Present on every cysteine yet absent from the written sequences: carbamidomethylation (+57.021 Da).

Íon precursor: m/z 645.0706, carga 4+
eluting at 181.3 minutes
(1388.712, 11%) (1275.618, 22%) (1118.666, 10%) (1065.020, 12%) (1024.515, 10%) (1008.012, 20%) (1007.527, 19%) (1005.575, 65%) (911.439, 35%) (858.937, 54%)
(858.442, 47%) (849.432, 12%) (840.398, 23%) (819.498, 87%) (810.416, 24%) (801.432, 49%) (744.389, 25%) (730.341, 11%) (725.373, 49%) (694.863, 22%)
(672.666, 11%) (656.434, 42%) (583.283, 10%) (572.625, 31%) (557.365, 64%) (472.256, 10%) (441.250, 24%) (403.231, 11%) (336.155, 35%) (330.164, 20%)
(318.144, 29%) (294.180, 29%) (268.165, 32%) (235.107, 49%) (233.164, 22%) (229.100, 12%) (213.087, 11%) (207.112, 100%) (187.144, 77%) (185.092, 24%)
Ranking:
  AYTIDPSNPMVLNHLAN(deam)HFFFK: confident
Mods: deamidation on N17
Formula: C121H173N29O32S
Calculated monoisotopic mass: 2576.2522 Da
Backbone bonds with an ion: 13 of 21
Neutral mass: 2576.253 Da
Fragment annotation: internal PS (185.092) | a2 (207.112) | internal DP (213.087) | internal PM (229.100) | b2 (235.107) | y2 (294.180) | b3-H2O (318.144) | internal TID (330.164) | b3 (336.155) | y3 (441.250) | y14^3 (572.625) | y11^2 (694.863) | y5 (725.373) | b7-H2O (730.341) | y12^2 (744.389) | y6 (840.398) | y14^2 (858.442) | y14^2+i (858.937) | y7 (911.439) | y8 (1024.515) | y18^2 (1065.020) | y10 (1275.618) | y11 (1388.712)

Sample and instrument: Material from Homo sapiens was analysed. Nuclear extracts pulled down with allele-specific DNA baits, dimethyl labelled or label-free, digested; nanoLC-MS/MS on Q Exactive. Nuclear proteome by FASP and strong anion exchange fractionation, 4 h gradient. Recorded for this sample: strain: LoVo. Protein digestion was performed with trypsin. Peptides were fragmented with HCD.